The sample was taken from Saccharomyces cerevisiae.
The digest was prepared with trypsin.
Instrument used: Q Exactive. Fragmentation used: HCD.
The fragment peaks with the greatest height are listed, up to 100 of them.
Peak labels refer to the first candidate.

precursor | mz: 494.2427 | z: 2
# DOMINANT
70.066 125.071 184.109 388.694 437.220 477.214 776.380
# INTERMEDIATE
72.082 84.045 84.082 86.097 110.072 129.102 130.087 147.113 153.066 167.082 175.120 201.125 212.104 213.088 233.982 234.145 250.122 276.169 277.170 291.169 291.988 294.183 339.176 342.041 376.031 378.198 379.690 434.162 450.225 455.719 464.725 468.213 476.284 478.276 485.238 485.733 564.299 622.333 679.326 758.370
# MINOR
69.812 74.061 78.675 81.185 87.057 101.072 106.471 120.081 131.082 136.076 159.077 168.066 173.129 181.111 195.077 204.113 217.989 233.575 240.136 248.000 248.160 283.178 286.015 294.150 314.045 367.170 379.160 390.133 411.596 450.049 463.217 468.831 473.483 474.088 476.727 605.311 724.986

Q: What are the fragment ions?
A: {"147.113": "y1+", "234.145": "y2+", "291.169": "y3+", "378.198": "y4+", "564.299": "y6+", "679.326": "y7+", "776.380": "y8+", "388.694": "y8++", "437.220": "y9++", "212.104": "b2+", "129.102": "y1-H2O+", "130.087": "y1-NH3+", "758.370": "y8-H2O+", "379.690": "y8-H2O++", "195.077": "b2-NH3+", "87.057": "a1+", "184.109": "a2+", "485.238": "parent-H2O++", "485.733": "parent-NH3++", "213.088": "internal-PD", "70.066": "imm. P", "72.082": "imm. V", "84.082": "imm. K-NH3"}

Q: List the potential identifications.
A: NPPDSVSGSK [secure]

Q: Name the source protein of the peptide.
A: Eukaryotic translation initiation factor 5 (TIF5, P38431), residues 143 to 152.